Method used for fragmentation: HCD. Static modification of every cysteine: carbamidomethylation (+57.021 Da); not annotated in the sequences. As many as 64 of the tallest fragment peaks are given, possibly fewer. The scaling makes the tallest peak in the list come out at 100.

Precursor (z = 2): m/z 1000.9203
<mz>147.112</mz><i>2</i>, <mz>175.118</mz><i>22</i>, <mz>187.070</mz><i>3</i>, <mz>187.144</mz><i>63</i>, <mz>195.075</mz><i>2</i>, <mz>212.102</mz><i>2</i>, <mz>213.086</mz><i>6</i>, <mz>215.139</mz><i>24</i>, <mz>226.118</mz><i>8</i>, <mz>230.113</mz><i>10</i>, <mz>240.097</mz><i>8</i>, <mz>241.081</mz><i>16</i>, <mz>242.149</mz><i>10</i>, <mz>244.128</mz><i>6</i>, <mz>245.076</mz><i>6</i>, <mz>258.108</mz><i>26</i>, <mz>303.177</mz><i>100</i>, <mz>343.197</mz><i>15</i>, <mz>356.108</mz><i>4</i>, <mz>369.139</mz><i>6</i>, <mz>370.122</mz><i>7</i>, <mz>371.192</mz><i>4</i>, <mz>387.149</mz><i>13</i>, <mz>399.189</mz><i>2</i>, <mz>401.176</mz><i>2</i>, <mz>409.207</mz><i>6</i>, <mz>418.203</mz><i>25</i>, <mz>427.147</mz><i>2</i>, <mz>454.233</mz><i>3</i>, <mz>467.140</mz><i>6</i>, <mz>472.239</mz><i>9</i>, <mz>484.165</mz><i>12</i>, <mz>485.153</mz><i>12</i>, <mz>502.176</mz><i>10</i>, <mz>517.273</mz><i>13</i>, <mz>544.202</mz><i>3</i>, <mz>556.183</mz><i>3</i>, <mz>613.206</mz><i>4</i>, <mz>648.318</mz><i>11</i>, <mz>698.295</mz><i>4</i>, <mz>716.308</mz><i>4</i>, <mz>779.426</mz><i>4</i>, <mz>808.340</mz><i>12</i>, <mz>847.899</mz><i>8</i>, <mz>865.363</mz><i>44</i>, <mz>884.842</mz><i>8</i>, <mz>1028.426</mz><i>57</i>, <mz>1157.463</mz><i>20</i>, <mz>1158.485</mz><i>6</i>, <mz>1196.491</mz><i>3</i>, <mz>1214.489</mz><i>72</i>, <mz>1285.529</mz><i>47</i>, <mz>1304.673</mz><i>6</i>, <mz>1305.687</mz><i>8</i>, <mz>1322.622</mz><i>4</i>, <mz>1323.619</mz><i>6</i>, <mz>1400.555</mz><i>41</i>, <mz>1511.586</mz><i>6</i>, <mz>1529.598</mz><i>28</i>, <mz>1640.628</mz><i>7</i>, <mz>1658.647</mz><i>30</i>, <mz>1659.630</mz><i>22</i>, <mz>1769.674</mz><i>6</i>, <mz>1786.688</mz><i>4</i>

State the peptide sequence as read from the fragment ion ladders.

Precursor neutral mass is 1999.826 Da (m/z 1000.9203, charge state 2+).

The y series goes from the C-terminus, and its starting value is water plus a proton (19.018):
y1 175.118: +156.100 = R
y 303.177: +128.059 = a gap consistent with Q, or A + G
y 418.203: +115.026 = D
y 517.273: +99.070 = V
y 648.318: +131.045 = M
y 808.340: +160.022 = C(+57.02)
y 865.363: +57.023 = G
y 1028.426: +163.063 = Y
y 1157.463: +129.037 = E
y 1214.489: +57.026 = G
y 1285.529: +71.040 = A
y 1400.555: +115.026 = D
y 1529.598: +129.043 = E
y 1658.647: +129.049 = E
y 1786.688: +128.041 = Q
Mass difference, last y ion to MH+: 214.15 = a gap consistent with L/I + T

b ladder, starting at 1.007 for a proton, read from the N-terminus:
b2 215.139: +214.132 = a gap consistent with L/I + T
b3 343.197: +128.058 = Q
b4 472.239: +129.042 = E
b6 716.308: +244.069 = a gap consistent with D + E, or M(+15.99) + P

Sequence with mass gaps: <gap 214.132>QEEDAGEYGCMVD<gap 128.059>R.

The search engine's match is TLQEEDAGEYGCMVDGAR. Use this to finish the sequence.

TL accounts for the 214.132 gap (calc. 214.132).
GA accounts for the 128.059 gap (calc. 128.059).
The whole peptide comes to 1999.825 Da, against 1999.826 measured.

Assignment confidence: almost certain, 99%
Fragment ions:
mz,ion
303.18,y3+
1214.49,y11+
187.14,a2+
1028.43,y9+
1285.53,y12+
865.36,y8+
1400.56,y13+
1658.65,y15+
1529.60,y14+
258.11,int QE
418.20,y4+
215.14,b2+
175.12,y1+
1157.46,y10+
343.20,b3+
387.15,int QEE
517.27,y5+
808.34,y7+
648.32,y6+
230.11,int QE-CO
242.15,int LQ
502.18,int QEED
472.24,b4+
884.84,y16-H2O++
240.10,int QE-H2O
1640.63,y15-H2O+
1769.67,y16-NH3+
369.14,int QEE-H2O
1511.59,y14-H2O+
245.08,int ED
716.31,b6+
371.19,int LQE
1786.69,y16+
698.30,b6-H2O+
454.23,b4-H2O+
187.07,int DA
401.18,y4-NH3+